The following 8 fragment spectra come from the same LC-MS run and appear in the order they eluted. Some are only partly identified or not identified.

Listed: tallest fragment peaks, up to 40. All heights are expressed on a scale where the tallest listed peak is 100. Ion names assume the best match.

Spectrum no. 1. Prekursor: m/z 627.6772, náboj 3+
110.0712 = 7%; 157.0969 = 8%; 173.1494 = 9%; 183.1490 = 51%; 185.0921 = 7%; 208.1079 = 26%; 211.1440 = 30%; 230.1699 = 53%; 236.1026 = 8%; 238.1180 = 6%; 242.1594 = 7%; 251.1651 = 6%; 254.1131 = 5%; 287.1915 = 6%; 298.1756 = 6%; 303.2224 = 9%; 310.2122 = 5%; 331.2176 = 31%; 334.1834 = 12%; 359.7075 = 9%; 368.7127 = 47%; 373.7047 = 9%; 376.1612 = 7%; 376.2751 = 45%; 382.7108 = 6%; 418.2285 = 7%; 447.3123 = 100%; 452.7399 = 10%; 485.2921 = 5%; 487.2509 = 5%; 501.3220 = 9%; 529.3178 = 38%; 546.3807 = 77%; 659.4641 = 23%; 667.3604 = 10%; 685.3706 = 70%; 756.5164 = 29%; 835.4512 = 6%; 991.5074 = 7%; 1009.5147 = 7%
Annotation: 157.0969 internal SP-CO, 183.1490 internal PL-CO, 185.0921 internal SP, 211.1440 internal PL, 230.1699 intact tag, 298.1756 internal SPL, 303.2224 a1, 310.2122 internal PLV, 331.2176 b1, 376.2751 y1, 447.3123 y2, 529.3178 b3, 546.3807 y3, 659.4641 y4, 685.3706 b5-H3PO4, 756.5164 y5
Top candidate: (+229.16)-TPTSS(+79.97)PASSPLVAK(+229.16)
Assignment confidence: moderate
Competing matches: (+229.16)-TPTS(+79.97)SPASSPLVAK(+229.16) (very low); (+229.16)-TPTSSPASS(+79.97)PLVAK(+229.16) (very low)
Too few site-determining ions to place the modification firmly.

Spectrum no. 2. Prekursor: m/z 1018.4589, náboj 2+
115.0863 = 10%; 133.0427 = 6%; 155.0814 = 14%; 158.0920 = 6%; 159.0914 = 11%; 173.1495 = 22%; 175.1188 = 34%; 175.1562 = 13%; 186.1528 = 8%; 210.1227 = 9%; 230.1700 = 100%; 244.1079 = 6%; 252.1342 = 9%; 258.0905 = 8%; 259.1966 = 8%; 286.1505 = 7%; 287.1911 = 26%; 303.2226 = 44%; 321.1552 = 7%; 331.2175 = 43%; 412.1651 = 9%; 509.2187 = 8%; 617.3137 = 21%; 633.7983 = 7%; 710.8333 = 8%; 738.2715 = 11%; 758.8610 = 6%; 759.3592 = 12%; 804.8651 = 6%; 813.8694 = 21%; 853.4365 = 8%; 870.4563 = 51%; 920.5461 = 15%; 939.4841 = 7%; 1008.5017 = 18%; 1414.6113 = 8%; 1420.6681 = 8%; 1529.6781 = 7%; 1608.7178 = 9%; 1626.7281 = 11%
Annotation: 133.0427 immonium C(cam), 158.0920 y1-NH3, 159.0914 immonium W, 175.1188 y1, 230.1700 intact tag, 252.1342 internal PPG, 286.1505 y2-NH3, 303.2226 a1, 331.2175 b1, 412.1651 internal PGPC(+57.02), 509.2187 internal PPGPC(+57.02), 617.3137 y5, 853.4365 y8-NH3, 870.4563 y8, 939.4841 y9-H3PO4
Top candidate: (+229.16)-TPPGPC(+57.02)C(+57.02)S(+79.97)PGVGWAQR
Assignment confidence: high
Competing matches: none

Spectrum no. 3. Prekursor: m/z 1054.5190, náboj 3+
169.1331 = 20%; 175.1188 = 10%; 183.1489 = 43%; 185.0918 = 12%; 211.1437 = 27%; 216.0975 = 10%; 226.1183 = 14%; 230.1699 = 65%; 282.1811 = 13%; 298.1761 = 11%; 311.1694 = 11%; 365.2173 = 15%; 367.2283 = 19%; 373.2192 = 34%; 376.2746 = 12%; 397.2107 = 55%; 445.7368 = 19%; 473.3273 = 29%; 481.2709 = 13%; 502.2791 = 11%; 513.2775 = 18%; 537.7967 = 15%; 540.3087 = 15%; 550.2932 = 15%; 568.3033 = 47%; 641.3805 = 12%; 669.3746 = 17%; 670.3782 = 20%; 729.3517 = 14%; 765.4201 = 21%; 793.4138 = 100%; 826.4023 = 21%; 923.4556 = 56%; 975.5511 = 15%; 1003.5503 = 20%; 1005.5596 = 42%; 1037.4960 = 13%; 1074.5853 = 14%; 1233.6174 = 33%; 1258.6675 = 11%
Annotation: 175.1188 y1, 183.1489 internal PL-CO, 185.0918 internal SP, 211.1437 internal PL, 216.0975 internal SQ, 226.1183 internal PQ, 230.1699 intact tag, 282.1811 internal PLA, 298.1761 internal PLS, 311.1694 internal PVN, 367.2283 b1, 373.2192 y3, 397.2107 b6 2+, 445.7368 b7 2+, 481.2709 b3, 502.2791 b8 2+, 513.2775 y5-H3PO4, 537.7967 b9 2+, 540.3087 a4, 550.2932 b4-H2O, 568.3033 b4, 729.3517 y7-H3PO4, 765.4201 a6, 793.4138 b6, 826.4023 y8-H3PO4, 923.4556 y9-H3PO4, 975.5511 a8, 1003.5503 b8, 1037.4960 y10-H3PO4, 1074.5853 b9, 1233.6174 y12-H3PO4, 1258.6675 b11-H2O
Top candidate: (+229.16)-HGGSPQPLATTPLSQEPVNPPSEAS(+79.97)PTR
Assignment confidence: very high
Competing matches: none

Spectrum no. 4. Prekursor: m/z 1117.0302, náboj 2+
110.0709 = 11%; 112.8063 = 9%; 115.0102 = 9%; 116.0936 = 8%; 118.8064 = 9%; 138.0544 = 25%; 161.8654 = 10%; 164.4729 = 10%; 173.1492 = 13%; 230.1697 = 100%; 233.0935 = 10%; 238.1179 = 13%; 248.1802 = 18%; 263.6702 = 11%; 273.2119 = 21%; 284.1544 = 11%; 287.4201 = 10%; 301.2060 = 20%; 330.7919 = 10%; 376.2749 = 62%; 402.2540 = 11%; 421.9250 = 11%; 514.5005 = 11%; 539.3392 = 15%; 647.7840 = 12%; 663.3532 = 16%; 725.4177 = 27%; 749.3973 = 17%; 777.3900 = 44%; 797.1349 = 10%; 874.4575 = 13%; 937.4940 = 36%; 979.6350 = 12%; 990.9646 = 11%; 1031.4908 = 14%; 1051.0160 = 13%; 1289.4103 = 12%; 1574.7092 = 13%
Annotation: 230.1697 intact tag, 273.2119 a1, 301.2060 b1, 376.2749 y1, 402.2540 b2, 539.3392 y2, 663.3532 b5, 725.4177 y3, 749.3973 a6, 777.3900 b6, 874.4575 b7, 937.4940 y5
Top candidate: (+229.16)-ATSSSNPSS(+79.97)PAPDWYK(+229.16)
Assignment confidence: moderate
Competing matches: (+229.16)-ATSSSNPS(+79.97)SPAPDWYK(+229.16) (very low)
Too few site-determining ions to place the modification firmly.

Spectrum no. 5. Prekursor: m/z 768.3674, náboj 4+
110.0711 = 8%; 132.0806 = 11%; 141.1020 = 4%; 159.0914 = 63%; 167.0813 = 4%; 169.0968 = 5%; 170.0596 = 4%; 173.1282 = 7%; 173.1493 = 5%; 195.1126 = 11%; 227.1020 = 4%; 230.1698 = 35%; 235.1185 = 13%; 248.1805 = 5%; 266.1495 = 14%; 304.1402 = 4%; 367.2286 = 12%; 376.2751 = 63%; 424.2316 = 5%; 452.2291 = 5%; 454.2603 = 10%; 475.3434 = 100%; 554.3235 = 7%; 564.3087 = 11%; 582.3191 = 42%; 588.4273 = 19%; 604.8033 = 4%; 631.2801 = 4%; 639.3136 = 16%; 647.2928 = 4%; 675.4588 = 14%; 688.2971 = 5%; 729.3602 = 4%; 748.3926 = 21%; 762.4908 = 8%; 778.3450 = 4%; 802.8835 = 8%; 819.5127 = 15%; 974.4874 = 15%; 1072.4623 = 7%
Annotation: 110.0711 immonium H, 141.1020 internal PA-CO, 159.0914 immonium W, 169.0968 internal PA, 195.1126 internal PP, 227.1020 internal PE, 230.1698 intact tag, 235.1185 internal PH, 266.1495 internal PPA, 367.2286 b1, 376.2751 y1, 452.2291 internal PPAW, 454.2603 b2, 475.3434 y2, 554.3235 a3, 564.3087 b3-H2O, 582.3191 b3, 588.4273 y3, 604.8033 b9-H3PO4 2+, 675.4588 y4, 688.2971 b10-H3PO4 2+, 748.3926 b5-H3PO4, 762.4908 y5, 819.5127 y6, 974.4874 b7-H3PO4, 1072.4623 b7
Top candidate: (+229.16)-HSQPS(+79.97)PEPHS(+79.97)PTEPPAWGSSIVK(+229.16)
Assignment confidence: high
Competing matches: none

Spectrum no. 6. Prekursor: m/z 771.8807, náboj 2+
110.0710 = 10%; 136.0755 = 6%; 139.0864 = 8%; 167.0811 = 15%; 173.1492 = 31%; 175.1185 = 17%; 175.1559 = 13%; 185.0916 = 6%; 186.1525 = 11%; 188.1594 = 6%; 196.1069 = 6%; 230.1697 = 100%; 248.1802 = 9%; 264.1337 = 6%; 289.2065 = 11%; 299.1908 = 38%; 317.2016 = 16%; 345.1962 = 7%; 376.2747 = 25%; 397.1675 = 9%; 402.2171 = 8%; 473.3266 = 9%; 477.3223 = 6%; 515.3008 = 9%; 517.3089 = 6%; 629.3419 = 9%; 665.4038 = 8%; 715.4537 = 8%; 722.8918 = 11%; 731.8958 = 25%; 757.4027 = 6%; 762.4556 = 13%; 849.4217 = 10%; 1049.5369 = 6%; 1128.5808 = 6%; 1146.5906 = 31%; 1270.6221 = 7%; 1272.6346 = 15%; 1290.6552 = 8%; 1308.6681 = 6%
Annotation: 175.1185 y1, 230.1697 intact tag, 397.1675 b1, 517.3089 y5, 722.8918 p-H3PO4 2+, 849.4217 y8, 1049.5369 y10, 1128.5808 y11-H2O, 1146.5906 y11
Top candidate: (+229.16)-S(+79.97)PSISNMAALSR
Assignment confidence: high
Competing matches: none

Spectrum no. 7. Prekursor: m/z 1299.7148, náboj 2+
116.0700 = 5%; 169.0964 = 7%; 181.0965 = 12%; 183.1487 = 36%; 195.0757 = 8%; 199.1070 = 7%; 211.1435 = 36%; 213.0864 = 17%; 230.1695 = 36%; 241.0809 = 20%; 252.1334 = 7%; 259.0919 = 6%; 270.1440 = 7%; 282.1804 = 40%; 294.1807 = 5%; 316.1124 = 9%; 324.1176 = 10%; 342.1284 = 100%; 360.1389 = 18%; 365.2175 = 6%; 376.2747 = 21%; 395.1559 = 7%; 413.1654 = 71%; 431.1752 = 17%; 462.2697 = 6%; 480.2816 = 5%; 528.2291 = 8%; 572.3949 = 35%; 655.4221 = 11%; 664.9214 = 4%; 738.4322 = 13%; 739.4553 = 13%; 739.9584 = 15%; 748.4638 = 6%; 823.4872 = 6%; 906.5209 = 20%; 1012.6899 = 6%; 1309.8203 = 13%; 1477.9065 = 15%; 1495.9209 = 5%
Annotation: 169.0964 internal AP, 181.0965 internal PT-H2O, 183.1487 internal PL-CO, 199.1070 internal PT, 211.1435 internal PL, 230.1695 intact tag, 241.0809 b2-H2O, 252.1334 internal TAP-H2O, 259.0919 b2, 270.1440 internal TAP, 282.1804 internal APL, 342.1284 b3-H2O, 360.1389 b3, 376.2747 y1, 413.1654 b4-H2O, 431.1752 b4, 480.2816 internal PLAPT, 528.2291 b5, 572.3949 y3, 739.4553 y10-H3PO4 2+, 739.9584 y10-H3PO4 2+ 13C, 823.4872 internal PAPAEK(+229.16), 1012.6899 y5-H3PO4, 1309.8203 y8-H3PO4, 1477.9065 y10-H3PO4
Top candidate: (+42.01)-SETAPLAPTIPAPAEK(+229.16)T(+79.97)PVK(+229.16)
Assignment confidence: very high
Competing matches: none

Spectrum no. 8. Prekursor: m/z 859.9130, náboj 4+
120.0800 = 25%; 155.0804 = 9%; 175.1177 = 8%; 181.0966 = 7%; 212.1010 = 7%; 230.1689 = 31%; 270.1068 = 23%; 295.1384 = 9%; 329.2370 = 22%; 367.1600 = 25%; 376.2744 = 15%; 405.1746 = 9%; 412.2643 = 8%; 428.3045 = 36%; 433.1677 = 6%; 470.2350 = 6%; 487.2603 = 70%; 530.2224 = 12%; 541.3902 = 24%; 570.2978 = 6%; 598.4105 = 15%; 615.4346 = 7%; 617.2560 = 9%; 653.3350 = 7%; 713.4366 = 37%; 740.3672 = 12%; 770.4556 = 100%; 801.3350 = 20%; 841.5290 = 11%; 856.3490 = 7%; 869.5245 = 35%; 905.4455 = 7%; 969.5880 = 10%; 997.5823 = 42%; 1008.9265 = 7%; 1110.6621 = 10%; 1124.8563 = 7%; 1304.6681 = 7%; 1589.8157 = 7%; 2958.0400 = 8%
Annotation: 120.0800 immonium F, 155.0804 internal PG, 175.1177 y1, 212.1010 internal PGG, 230.1689 intact tag, 270.1068 internal PGD, 329.2370 b1, 367.1600 internal PPGD, 428.3045 b2, 433.1677 internal PGDY, 470.2350 y5-NH3, 487.2603 y5, 530.2224 internal PPGDY, 541.3902 b3, 570.2978 y6-H3PO4, 598.4105 b4, 617.2560 internal PPGDYS, 713.4366 b5, 770.4556 b6, 841.5290 a7, 856.3490 y8, 869.5245 b7, 905.4455 y9-H3PO4, 969.5880 a8, 997.5823 b8, 1110.6621 b9
Top candidate: (+229.16)-VVLGDGVQLPPGDYSTT(+79.97)PGGTLFSTT(+79.97)PGGTR
Assignment confidence: low
Competing matches: (+229.16)-VVLGDGVQLPPGDYSTTPGGT(+79.97)LFSTT(+79.97)PGGTR (very low); (+229.16)-VVLGDGVQLPPGDYS(+79.97)TTPGGTLFSTT(+79.97)PGGTR (very low); (+229.16)-VVLGDGVQLPPGDYST(+79.97)TPGGTLFSTT(+79.97)PGGTR (very low)
Too few site-determining ions to place the modification firmly.

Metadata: Origin (species): Homo sapiens. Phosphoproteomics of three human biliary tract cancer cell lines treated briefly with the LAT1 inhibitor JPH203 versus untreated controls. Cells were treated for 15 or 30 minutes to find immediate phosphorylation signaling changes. Tryptic phosphopeptides enriched by Fe(III)-IMAC, TMT 10-plex labeled, mixed, high pH C18 fractionated; nano LC-MS/MS on Q Exactive, MS2-based TMT quantitation. The sample: material: biliary tract cancer cells; strain: KKU-100; time: 15 min; extract: Fe(III)-IMAC phosphopeptide enrichment. Digestion: trypsin. Acquisition instrument: Q Exactive.